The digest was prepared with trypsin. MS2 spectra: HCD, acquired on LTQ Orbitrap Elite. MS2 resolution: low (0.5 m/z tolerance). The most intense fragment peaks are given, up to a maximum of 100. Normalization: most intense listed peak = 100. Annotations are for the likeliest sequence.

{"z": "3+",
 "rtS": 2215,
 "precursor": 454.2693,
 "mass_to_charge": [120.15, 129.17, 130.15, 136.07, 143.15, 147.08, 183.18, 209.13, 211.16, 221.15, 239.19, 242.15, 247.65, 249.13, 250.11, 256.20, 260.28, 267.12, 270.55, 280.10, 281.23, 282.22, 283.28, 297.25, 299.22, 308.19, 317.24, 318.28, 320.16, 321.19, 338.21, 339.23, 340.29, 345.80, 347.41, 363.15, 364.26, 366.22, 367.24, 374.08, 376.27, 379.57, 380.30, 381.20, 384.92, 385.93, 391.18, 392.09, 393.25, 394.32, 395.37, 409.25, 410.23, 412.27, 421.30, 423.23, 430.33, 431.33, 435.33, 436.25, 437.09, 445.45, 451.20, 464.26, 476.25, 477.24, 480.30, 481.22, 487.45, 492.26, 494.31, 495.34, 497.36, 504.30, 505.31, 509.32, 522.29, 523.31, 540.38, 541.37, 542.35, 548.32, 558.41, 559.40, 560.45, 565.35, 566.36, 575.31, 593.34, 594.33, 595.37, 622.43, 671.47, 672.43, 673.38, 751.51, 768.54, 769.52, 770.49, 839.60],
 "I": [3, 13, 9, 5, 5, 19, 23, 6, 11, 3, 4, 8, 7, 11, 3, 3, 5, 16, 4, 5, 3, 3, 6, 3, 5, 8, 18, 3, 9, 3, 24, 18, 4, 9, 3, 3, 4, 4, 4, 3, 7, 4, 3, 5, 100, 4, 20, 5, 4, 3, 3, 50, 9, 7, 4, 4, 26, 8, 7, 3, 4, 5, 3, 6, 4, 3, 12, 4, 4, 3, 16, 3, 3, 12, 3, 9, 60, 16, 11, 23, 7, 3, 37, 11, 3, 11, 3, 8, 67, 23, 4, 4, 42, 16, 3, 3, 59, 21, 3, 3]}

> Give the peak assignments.
mz,ion
147.08,y(1)
260.28,y(2)
317.24,y(3)
430.33,y(4)
558.41,y(5)
671.47,y(6)
768.54,y(7)
384.92,y(7)++
839.60,y(8)
267.12,b(2)
338.21,b(3)
409.25,b(4)
522.29,b(5)
593.34,b(6)
345.80,b(7)++
129.17,y(1)-H2O
540.38,y(5)-H2O
541.37,y(5)-NH3
249.13,b(2)-H2O
320.16,b(3)-H2O
391.18,b(4)-H2O
504.30,b(5)-H2O
575.31,b(6)-H2O
494.31,a(5)
392.09,b(4)-H2O 13C
410.23,b(4) 13C
431.33,y(4) 13C
505.31,b(5)-H2O 13C
523.31,b(5) 13C
559.40,y(5) 13C
594.33,b(6) 13C
672.43,y(6) 13C
769.52,y(7) 13C

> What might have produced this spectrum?
* EHAALAPLQLGIK [99%]

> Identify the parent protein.
Aconitate hydratase (Ccel_2176, B8I485, Ruminiclostridium cellulolyticum), residues 536 to 548.